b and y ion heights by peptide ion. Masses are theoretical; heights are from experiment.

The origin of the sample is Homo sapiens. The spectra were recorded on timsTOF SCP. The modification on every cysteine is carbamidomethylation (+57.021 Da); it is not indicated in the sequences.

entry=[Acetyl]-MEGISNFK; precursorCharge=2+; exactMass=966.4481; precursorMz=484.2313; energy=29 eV
294.181 44.0 = y2
303.101 50.4 = b2
360.122 44.0 = b3
408.224 39.5 = y3
495.256 92.2 = y4
608.340 85.8 = y5
665.362 100.0 = y6
794.404 49.1 = y7
$$$$

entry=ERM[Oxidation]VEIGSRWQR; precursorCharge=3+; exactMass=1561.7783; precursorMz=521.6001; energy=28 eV
286.151 33.1 = b2
331.152 89.6 = b5^2
451.751 100.0 = y7^2
489.257 71.4 = y3
516.273 67.5 = y8^2
532.255 59.7 = b4
537.772 35.1 = b9^2
565.807 94.8 = y9^2
630.811 77.9 = b10^2
639.325 70.1 = y10^2
661.297 58.4 = b5
717.375 43.5 = y11^2
774.381 35.7 = b6
$$$$

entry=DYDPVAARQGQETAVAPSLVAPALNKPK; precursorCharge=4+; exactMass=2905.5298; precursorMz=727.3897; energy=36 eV
244.166 61.8 = y2
279.098 32.3 = b2
372.261 91.9 = y3
384.242 97.1 = y7^2
394.124 78.7 = b3
419.761 86.0 = y8^2
469.295 66.9 = y9^2
486.303 66.9 = y4
491.177 64.7 = b4
525.837 95.6 = y10^2
569.353 80.1 = y11^2
590.246 53.7 = b5
599.388 64.7 = y5
617.880 80.1 = y12^2
653.398 52.9 = y13^2
661.283 49.3 = b6
670.425 100.0 = y6
732.320 55.9 = b7
767.477 64.7 = y7
801.381 67.6 = b15^2
836.900 98.5 = b16^2
838.515 67.6 = y8
888.421 60.3 = b8
937.583 34.6 = y9
1234.752 85.3 = y12
$$$$

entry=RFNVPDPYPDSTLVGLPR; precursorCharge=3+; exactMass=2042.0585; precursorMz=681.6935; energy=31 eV
442.277 62.6 = y4
517.288 14.6 = b4
527.798 100.0 = y10^2
541.346 82.9 = y5
654.430 55.1 = y6
729.368 34.2 = b6
801.402 73.4 = b14^2
826.421 29.7 = b7
842.509 34.2 = y8
957.536 60.1 = y9
989.484 42.4 = b8
1054.589 36.1 = y10
1217.652 29.1 = y11
$$$$

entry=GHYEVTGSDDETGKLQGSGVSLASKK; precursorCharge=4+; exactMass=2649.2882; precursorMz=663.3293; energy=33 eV
275.208 58.5 = y2
358.151 67.8 = b3
433.277 55.3 = y4
586.262 32.9 = b5
633.393 57.9 = y6
687.310 44.7 = b6
730.925 82.2 = y15^2
744.331 25.7 = b7
789.483 38.8 = y8
795.446 51.3 = y16^2
852.960 59.9 = y17^2
859.387 84.2 = b16^2
876.515 65.1 = y9
910.473 100.0 = y18^2
933.536 46.0 = y10
953.989 56.6 = y19^2
1109.517 32.2 = b22^2
$$$$

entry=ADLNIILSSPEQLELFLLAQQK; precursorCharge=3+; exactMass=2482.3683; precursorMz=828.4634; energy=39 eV
275.171 100.0 = y2
403.230 16.7 = y3
474.267 64.8 = y4
527.282 71.3 = b5
587.351 87.1 = y5
753.451 55.6 = b7
847.504 61.1 = y7
960.588 40.7 = y8
979.054 20.4 = y17^2
1089.630 27.8 = y9
1202.714 60.2 = y10
$$$$

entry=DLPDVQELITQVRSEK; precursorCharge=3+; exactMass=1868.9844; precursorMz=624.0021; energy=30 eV
326.171 87.1 = b3
424.235 88.8 = y7^2
480.777 100.0 = y8^2
519.289 76.7 = y4
537.319 55.2 = y9^2
540.266 82.8 = b5
601.841 91.4 = y10^2
618.357 65.5 = y5
665.870 95.7 = y11^2
715.404 85.4 = y12^2
746.416 53.5 = y6
772.918 88.8 = y13^2
821.444 94.8 = y14^2
847.463 66.4 = y7
910.452 50.0 = b8
960.547 35.4 = y8
1073.631 42.2 = y9
1202.674 9.5 = y10
$$$$

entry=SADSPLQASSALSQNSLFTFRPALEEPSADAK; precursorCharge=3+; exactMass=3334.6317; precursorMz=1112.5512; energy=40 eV
458.188 58.3 = b5
588.299 61.1 = y6
699.331 83.4 = b7
766.391 100.0 = y14^2
857.400 39.6 = b9
1105.048 31.7 = b21^2
1657.803 6.5 = b17
$$$$

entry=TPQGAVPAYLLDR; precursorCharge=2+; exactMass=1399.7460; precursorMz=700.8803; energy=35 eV
327.166 46.3 = b3
384.188 22.6 = b4
403.230 41.2 = y3
455.225 63.8 = b5
516.314 20.3 = y4
554.293 83.1 = b6
651.346 44.6 = b7
679.377 39.6 = y5
750.414 42.9 = y6
847.467 100.0 = y7
885.446 43.5 = b9
946.536 91.5 = y8
998.531 59.3 = b10
1017.573 26.6 = y9
1074.594 28.2 = y10
1202.653 5.6 = y11
$$$$

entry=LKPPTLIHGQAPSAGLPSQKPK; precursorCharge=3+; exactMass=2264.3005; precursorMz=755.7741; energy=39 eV
555.319 100.0 = y11^2
587.351 63.7 = y5
590.838 71.6 = y12^2
684.404 82.4 = y6
706.406 77.4 = b14^2
854.509 98.0 = y8
915.515 59.8 = y18^2
964.042 91.2 = y19^2
1012.568 70.6 = y20^2
1012.579 92.1 = y10
1109.631 54.9 = y11
$$$$